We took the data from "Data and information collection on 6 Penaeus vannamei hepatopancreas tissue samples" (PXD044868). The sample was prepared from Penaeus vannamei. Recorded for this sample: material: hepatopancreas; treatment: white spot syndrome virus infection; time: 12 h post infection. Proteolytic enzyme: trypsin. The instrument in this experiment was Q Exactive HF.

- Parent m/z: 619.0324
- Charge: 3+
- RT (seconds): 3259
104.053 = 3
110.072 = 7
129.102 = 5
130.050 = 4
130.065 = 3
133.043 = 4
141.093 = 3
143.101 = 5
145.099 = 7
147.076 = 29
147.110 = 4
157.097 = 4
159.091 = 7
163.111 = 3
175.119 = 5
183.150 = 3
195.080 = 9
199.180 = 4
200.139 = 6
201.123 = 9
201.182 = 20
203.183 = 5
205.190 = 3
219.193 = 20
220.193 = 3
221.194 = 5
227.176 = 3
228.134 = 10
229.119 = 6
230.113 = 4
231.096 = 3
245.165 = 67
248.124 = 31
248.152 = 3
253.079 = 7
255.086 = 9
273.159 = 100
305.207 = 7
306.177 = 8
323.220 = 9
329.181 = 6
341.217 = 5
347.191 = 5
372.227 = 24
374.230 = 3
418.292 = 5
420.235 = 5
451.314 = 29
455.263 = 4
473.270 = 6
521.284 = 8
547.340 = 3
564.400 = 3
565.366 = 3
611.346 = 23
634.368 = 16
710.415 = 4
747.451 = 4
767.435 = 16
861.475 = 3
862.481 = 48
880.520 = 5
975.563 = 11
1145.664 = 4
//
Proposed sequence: (itraq8)-DTILDIIGVC(cam)K(itraq8)
P(correct): 99%
Lower-ranked matches: none in contention
Modifications: an iTRAQ 8-plex tag on the N-terminus, carbamidomethylation on C10 and an iTRAQ 8-plex tag on K11
Chemical formula: C68[13C]14H143N19[15N]2O24S
Error: +0.4 ppm
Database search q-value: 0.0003
Taxon: Penaeus vannamei
Measured neutral mass: 1854.075 Da
Assignments:
862.481	b5
451.314	y1
611.346	y2
767.435	y4
634.368	b3
975.563	b6
521.284	b2
306.177	y2^2+
420.235	b1
880.520	y5
1145.664	b8
747.451	b4
133.043	imm(C(cam))
710.415	y3